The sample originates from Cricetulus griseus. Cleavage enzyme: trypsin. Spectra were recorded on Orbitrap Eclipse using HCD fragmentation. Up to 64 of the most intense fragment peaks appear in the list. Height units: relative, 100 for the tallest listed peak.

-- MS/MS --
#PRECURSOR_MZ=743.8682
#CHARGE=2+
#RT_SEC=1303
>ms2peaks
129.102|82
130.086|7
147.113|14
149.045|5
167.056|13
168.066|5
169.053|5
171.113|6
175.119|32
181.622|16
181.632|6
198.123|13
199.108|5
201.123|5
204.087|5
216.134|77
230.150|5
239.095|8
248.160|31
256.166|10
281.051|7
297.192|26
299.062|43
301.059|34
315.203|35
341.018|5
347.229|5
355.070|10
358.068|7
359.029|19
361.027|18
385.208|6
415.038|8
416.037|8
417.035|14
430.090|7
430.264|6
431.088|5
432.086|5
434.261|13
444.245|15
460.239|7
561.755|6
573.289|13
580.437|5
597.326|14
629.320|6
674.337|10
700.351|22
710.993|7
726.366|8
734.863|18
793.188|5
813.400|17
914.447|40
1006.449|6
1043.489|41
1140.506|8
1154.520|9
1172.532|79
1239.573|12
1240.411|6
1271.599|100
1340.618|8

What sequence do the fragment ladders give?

The precursor is at m/z 743.8682, its charge is 2+, and its neutral mass is 1485.722 Da.

With water plus a proton (19.018) as the starting point, the y ladder from the C-terminus reads:
y1 147.113: +128.095 = K
y2 248.160: +101.047 = T
y3 347.229: +99.069 = V
y4 434.261: +87.032 = S
y5 597.326: +163.065 = Y
y6 726.366: +129.040 = E
y7 813.400: +87.034 = S
y8 914.447: +101.047 = T
y9 1043.489: +129.042 = E
y10 1172.532: +129.043 = E
y11 1271.599: +99.067 = V
Gap between the last y ion and the whole peptide (MH+): 215.13 = perhaps K + S (order unknown)

b series, N-terminal residue first, counted from a proton (1.007):
b2 216.134: +215.127 = perhaps K + S (order unknown)
b3 315.203: +99.069 = V
b4 444.245: +129.042 = E
b5 573.289: +129.044 = E
b6 674.337: +101.048 = T
b ion 1140.506: +466.169 = a gap of unknown composition
b ion 1239.573: +99.067 = V
b ion 1340.618: +101.045 = T
Beyond the last b ion, up to the whole peptide (MH+, less water): 128.10 = K

The steps fix (215.127 Da)VEETSEYSVTK, where a mass stands for residues that they leave open.

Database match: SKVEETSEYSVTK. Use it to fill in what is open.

215.127 Da is SK, whose residues add up to 215.127.
The peptide's calculated mass is 1485.720 Da.

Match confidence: 99%
Ion assignments: 147.113 y1; 248.160 y2; 347.229 y3; 434.261 y4; 597.326 y5; 726.366 y6; 813.400 y7; 914.447 y8; 1043.489 y9; 1172.532 y10; 1271.599 y11; 700.351 y12^2+; 216.134 b2; 315.203 b3; 444.245 b4; 573.289 b5; 674.337 b6; 1140.506 b10; 1239.573 b11; 1340.618 b12; 129.102 y1-H2O; 130.086 y1-NH3; 230.150 y2-H2O; 1154.520 y10-H2O; 198.123 b2-H2O; 199.108 b2-NH3; 297.192 b3-H2O; 561.755 b10-H2O^2+; 734.863 prec-H2O^2+; 201.123 int(VT)